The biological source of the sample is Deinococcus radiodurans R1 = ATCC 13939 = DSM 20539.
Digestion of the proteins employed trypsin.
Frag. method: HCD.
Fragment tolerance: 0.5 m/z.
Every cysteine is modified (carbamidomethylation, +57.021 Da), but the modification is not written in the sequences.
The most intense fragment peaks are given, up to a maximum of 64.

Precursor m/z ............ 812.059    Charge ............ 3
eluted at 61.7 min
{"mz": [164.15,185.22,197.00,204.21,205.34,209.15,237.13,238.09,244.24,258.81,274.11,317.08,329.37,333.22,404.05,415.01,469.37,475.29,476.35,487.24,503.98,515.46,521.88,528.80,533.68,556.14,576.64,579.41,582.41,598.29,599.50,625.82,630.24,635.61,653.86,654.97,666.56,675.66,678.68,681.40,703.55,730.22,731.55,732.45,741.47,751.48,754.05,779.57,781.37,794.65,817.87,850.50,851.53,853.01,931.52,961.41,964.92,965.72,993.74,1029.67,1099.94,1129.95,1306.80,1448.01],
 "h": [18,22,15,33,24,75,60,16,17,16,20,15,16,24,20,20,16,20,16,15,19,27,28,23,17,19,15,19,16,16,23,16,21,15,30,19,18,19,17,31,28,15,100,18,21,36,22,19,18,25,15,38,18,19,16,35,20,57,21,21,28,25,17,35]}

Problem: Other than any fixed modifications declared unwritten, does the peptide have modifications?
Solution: None to report.

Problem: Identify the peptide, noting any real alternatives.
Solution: HVNVEGDVHGFDVVAQPTEAEGK
Probability correct: 0.99

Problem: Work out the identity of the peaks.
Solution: {"204.21": "y2", "209.15": "a2", "237.13": "b2", "333.22": "y3", "404.05": "y4", "515.46": "y10(2+) or y5-H2O", "579.41": "b5", "653.86": "b12(2+)", "703.55": "b13(2+)", "731.55": "y7", "732.45": "y7+i", "751.48": "b7", "779.57": "b15-H2O(2+)", "850.50": "b8", "851.53": "b8+i", "1029.67": "y10", "1099.94": "y21(2+)", "1306.80": "b12", "1448.01": "y14"}

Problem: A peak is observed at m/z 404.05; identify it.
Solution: m/z 404.05 is labelled y4, which refers to the last 4 residues (AEGK), charge 1+.

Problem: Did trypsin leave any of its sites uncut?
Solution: No site was missed.

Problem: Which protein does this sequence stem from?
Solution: Uncharacterized protein (DR_0404, Q9RXB1), residues 56 to 78.